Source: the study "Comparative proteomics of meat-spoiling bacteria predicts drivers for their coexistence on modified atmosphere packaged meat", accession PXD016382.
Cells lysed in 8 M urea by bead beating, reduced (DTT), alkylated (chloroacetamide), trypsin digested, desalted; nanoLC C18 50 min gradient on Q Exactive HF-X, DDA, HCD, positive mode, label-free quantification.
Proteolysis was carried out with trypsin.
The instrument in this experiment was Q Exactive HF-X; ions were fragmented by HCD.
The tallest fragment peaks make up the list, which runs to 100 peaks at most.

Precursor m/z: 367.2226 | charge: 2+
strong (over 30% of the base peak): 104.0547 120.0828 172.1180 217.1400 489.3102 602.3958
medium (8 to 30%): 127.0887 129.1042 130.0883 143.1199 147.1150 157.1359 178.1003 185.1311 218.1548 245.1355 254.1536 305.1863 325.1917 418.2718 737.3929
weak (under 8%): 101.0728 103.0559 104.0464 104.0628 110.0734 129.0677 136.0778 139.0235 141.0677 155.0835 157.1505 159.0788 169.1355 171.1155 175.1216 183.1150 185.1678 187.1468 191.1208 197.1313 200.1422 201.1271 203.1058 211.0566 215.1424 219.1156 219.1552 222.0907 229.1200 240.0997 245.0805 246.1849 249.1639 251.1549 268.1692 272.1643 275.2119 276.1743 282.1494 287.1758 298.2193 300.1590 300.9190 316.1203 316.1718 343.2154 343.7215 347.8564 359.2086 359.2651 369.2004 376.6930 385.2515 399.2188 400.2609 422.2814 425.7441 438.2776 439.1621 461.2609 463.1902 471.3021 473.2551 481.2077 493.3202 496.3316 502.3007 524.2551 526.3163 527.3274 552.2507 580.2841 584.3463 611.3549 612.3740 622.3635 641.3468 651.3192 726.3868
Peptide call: MLALSAK
Conf.: confident
Modifications: none; Elemental formula: C32H60N8O9S; Calculated monoisotopic mass: 732.4204 Da; Precursor mass error: +14.0 ppm; Intensity explained: 60%; Cleavages seen: 6 of 6; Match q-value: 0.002; Protein: N5-carboxyaminoimidazole ribonucleotide synthase (purK, A0A1D2K8D7); Protein positions: 22-28; Observed mass: 732.431 Da; Stretches of unproven order: none
Annotated peaks: y1 at 147.1150, y2 at 218.1548, y3 at 305.1863, y4 at 418.2718, y5 at 489.3102, y6 at 602.3958, b2 at 245.1355, b3 at 316.1718, y1-H2O at 129.1042, y1-NH3 at 130.0883, y2-H2O at 200.1422, y2-NH3 at 201.1271, y3-H2O at 287.1758, y4-H2O at 400.2609, y5-H2O at 471.3021, a2 at 217.1400, internal-SA-H2O at 141.0677, internal-LA-CO at 157.1359, internal-SA at 159.0788, internal-LA at 185.1311, internal-ALS-H2O at 254.1536, internal-ALS at 272.1643, internal-LAL at 298.2193, internal-LALS at 385.2515, Imm-M at 104.0547